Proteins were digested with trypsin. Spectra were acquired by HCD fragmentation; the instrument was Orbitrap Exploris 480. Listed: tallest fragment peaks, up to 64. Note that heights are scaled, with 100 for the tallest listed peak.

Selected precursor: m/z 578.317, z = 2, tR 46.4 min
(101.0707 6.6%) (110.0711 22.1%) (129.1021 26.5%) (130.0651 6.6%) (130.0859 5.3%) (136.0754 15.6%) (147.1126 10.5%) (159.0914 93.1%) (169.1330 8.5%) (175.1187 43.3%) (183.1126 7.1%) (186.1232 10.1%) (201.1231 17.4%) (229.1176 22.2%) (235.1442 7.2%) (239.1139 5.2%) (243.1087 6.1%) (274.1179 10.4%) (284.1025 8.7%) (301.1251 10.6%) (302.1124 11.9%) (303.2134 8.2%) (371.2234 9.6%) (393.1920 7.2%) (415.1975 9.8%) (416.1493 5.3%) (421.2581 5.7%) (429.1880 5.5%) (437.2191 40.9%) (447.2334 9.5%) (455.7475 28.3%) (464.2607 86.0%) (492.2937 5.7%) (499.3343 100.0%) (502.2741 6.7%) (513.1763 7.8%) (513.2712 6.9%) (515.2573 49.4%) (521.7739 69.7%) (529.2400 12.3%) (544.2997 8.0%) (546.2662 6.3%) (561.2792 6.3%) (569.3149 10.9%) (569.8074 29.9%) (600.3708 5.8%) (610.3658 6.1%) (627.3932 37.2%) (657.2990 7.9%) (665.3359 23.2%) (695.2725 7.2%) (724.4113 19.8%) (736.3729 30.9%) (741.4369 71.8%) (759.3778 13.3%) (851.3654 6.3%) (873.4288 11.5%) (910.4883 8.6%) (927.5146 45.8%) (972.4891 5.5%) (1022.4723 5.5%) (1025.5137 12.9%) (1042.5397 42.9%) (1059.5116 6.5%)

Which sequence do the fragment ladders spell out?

Precursor: m/z 578.317; charge: 2+; neutral mass: 1154.619 Da.

y ions read from the C-terminal end; the starting point is water plus a proton (19.018):
y1 175.1187: +156.1009 = R
y2 303.2134: +128.0947 = K
y4 499.3343: +196.1209 = a gap, perhaps P + V
y5 627.3932: +128.0589 = Q
y6 741.4369: +114.0437 = N
y7 927.5146: +186.0777 = W
y8 1042.5397: +115.0251 = D
End of the y ladder to MH+: 113.09 = L/I

In the b series, reading runs from the N-terminus and begins at a proton (1.007):
b2 229.1176: +228.1103 = a gap, perhaps D + L/I, or E + V, or M + P
b3 415.1975: +186.0799 = W
b4 529.2400: +114.0425 = N
b5 657.2990: +128.0590 = Q

Together the steps give LDWNQ(196.1209 Da)KR, with each open stretch written as its mass. Each L may be isoleucine.

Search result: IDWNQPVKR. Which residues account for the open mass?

196.1209: PV, 196.121 by calculation
Its calculated mass is 1154.620 Da, and the precursor gives 1154.619.

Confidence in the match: 0.99
Peak identities: 101.0707 Imm-Q; 159.0914 Imm-W; 175.1187 y1; 201.1231 a2; 229.1176 b2; 243.1087 internal NQ; 274.1179 internal DW-CO; 302.1124 internal DW; 303.2134 y2; 371.2234 y6 2+; 415.1975 b3; 429.1880 internal WNQ; 455.7475 y7-NH3 2+; 464.2607 y7 2+; 499.3343 y4; 521.7739 y8 2+; 529.2400 b4; 569.3149 precursor-H2O 2+; 569.8074 precursor-NH3 2+; 610.3658 y5-NH3; 627.3932 y5; 657.2990 b5; 724.4113 y6-NH3; 741.4369 y6; 910.4883 y7-NH3; 927.5146 y7; 1025.5137 y8-NH3; 1042.5397 y8